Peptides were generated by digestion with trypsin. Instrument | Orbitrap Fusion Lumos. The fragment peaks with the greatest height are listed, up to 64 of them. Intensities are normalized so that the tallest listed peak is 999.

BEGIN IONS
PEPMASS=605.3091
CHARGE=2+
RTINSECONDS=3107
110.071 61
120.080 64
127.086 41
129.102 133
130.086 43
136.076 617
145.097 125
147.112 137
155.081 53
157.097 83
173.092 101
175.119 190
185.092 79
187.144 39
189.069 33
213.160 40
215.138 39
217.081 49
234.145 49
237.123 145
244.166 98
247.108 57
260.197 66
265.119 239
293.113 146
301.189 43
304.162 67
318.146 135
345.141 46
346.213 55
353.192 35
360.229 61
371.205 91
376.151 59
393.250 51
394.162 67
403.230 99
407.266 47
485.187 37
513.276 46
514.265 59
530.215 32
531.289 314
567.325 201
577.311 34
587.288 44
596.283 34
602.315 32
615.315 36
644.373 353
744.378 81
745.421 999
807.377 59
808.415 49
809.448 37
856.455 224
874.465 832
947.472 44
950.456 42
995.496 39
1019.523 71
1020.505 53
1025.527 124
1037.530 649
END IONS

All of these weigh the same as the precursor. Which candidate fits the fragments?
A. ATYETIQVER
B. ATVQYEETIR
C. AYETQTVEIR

Option: A; peptide: ATYETIQVER.

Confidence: secure
Annotated peaks: 136.076 -> Y immonium | 145.097 -> a2 | 155.081 -> b2-H2O | 173.092 -> b2 | 175.119 -> y1 | 187.144 -> int. TI-CO | 215.138 -> int. TI | 237.123 -> int. TY-CO | 247.108 -> int. TY-H2O | 265.119 -> int. TY | 293.113 -> int. YE | 304.162 -> y2 | 318.146 -> b3-H2O | 376.151 -> int. TYE-H2O | 394.162 -> int. TYE | 403.230 -> y3 | 513.276 -> y4-H2O | 514.265 -> y4-NH3 | 531.289 -> y4 | 644.373 -> y5 | 745.421 -> y6 | 856.455 -> y7-H2O | 874.465 -> y7 | 1019.523 -> y8-H2O | 1020.505 -> y8-NH3 | 1037.530 -> y8